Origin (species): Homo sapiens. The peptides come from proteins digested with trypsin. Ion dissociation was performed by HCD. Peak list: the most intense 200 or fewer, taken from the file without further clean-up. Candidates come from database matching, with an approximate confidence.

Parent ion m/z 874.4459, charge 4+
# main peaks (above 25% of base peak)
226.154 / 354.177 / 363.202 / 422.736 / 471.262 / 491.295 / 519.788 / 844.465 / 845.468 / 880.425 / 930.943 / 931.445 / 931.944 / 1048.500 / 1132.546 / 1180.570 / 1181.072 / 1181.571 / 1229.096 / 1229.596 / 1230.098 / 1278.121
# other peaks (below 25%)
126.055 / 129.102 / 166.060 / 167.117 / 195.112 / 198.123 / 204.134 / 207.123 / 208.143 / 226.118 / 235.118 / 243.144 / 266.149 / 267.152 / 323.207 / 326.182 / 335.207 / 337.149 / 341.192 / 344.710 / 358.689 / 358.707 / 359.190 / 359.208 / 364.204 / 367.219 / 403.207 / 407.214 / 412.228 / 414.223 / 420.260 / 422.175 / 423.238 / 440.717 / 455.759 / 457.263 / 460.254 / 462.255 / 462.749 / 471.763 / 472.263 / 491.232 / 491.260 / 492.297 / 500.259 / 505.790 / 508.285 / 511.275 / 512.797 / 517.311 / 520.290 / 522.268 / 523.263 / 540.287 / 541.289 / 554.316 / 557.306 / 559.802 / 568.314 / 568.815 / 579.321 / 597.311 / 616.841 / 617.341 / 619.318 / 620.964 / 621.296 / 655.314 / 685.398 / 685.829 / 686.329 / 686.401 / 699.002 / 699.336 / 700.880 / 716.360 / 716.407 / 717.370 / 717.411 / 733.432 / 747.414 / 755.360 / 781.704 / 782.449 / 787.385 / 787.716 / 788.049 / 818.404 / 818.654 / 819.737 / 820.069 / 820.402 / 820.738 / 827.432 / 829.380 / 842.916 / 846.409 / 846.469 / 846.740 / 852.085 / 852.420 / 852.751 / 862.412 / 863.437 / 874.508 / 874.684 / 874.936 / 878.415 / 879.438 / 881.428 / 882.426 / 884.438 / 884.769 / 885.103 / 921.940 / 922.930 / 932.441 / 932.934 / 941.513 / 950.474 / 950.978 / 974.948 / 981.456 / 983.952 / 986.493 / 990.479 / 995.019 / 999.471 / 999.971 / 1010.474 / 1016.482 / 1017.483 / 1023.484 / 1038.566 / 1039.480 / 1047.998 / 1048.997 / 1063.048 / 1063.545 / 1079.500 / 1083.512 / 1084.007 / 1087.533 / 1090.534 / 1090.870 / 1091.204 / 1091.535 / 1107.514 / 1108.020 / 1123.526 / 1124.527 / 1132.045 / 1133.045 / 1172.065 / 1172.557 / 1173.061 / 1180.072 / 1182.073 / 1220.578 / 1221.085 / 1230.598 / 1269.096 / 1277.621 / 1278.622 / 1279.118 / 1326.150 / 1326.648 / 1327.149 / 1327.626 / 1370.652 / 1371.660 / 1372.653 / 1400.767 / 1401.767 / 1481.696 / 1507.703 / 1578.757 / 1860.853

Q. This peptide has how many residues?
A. Its length is 32 residues.

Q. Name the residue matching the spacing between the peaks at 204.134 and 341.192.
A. The gap comes to 137.058. The residue that fits is histidine (H), residue mass 137.059.

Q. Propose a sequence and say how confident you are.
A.
- KPPPAPQQPPPPPAPHPQQHPQQHPQN[Deamidated]QAHGK - 95%

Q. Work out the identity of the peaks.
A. 844.465 b8+, 1181.072 y21++ M+1, 1229.596 y22++ M+1, 930.943 y16++, 422.736 b8++, 931.445 y16++ M+1, 1229.096 y22++, 1180.570 y21++, 845.468 b8+ M+1, 880.425 y8+, 1181.571 y21++ M+2, 471.262 b9++, 354.177 internal PQQ, 519.788 b10++, 1278.121 y23++ M+1, 1132.546 y20++ M+1, 491.295 b5+, 1230.098 y22++ M+2, 1048.500 y18++ M+1, 363.202 internal PPPA, 226.154 b2+, 931.944 y16++ M+2, 1370.652 y12+, 1277.621 y23++, 881.428 y8+ M+1, 820.069 y22+++ M+1, 520.290 b10++ M+1, 619.318 internal PPAPQQ, 323.207 b3+, 226.118 internal PQ, 235.118 internal PH, 1278.622 y23++ M+2, 819.737 y22+++, 341.192 y3+, 1132.045 y20++, 787.716 y21+++ M+1, 1133.045 y20++ M+2, 852.420 y23+++ M+1, 423.238 b8++ M+1, 195.112 internal PP, 852.085 y23+++, 1371.660 y12+ M+1, 685.829 y12++, 1047.998 y18++, 1182.073 y21++ M+3, 884.769 y24+++ M+1, 820.402 y22+++ M+2, 568.314 b11++, 1400.767 b14+, 787.385 y21+++, 1326.648 y24++ M+1, 471.763 b9++ M+1, 1048.997 y18++ M+2, 266.149 internal PPA, 204.134 y2+, 540.287 y5+, 716.407 b7+, 788.049 y21+++ M+2, 1230.598 y22++ M+3, 568.815 b11++ M+1, 522.268 internal PAPQQ, 884.438 y24+++, 462.749 b9-NH3++, 420.260 b4+, 129.102 y1-H2O+, 1172.065 y21-NH3++, 491.232 internal HPQQ, 358.707 b7++, 207.123 internal PH-CO, 852.751 y23+++ M+2, 941.513 b9+, 885.103 y24+++ M+2, 414.223 b8-NH3++, 1401.767 b14+ M+1, 167.117 internal PP-CO, 1326.150 y24++, 820.738 y22+++ M+3, 1327.149 y24++ M+2, 1173.061 y21-NH3++ M+2, 492.297 b5+ M+1, 460.254 internal PPPAP, 1091.535 y30+++ M+3, 999.971 y17++ M+1, 1083.512 y19++, 1220.578 y22-NH3++, 1090.870 y30+++ M+1, 686.329 y12++ M+1, 999.471 y17++, 472.263 b9++ M+2, 1017.483 y9+, 1063.545 b20++ M+1, 621.296 y16+++ M+1, 557.306 internal PPPPPA, 882.426 y8+ M+2, 511.275 b10-NH3++, 1279.118 y23++ M+3, 523.263 y5-NH3+, 412.228 y4+, 403.207 internal PAPH, 717.411 b7+ M+1, 500.259 internal PPAPH, 597.311 internal PPPAPH, 1091.204 y30+++ M+2, 1507.703 y13+, 827.432 b8-NH3+, 541.289 y5+ M+1, 846.469 b8+ M+2, 559.802 b11-NH3++, 616.841 b12++, 655.314 y6+, 1063.048 b20++, 1123.526 y20-NH3++, 364.204 internal PPPA M+1, 620.964 y16+++, 208.143 b2-H2O+, 699.002 y18+++, 491.260 internal PPAPQ, 617.341 b12++ M+1, 1172.557 y21-NH3++ M+1, 1372.653 y12+ M+2, 1038.566 b10+, 932.441 y16++ M+3, 359.208 b7++ M+1, 198.123 internal PQ-CO, 700.880 b14++, 1084.007 y19++ M+1, 462.255 b9-H2O++, 440.717 y8++, 1221.085 y22-NH3++ M+1, 1039.480 y18-NH3++, 267.152 internal PPA M+1, 1090.534 y30+++

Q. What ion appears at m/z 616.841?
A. m/z 616.841 is assigned as b12++, that is, the first 12 residues (KPPPAPQQPPPP), charge 2+.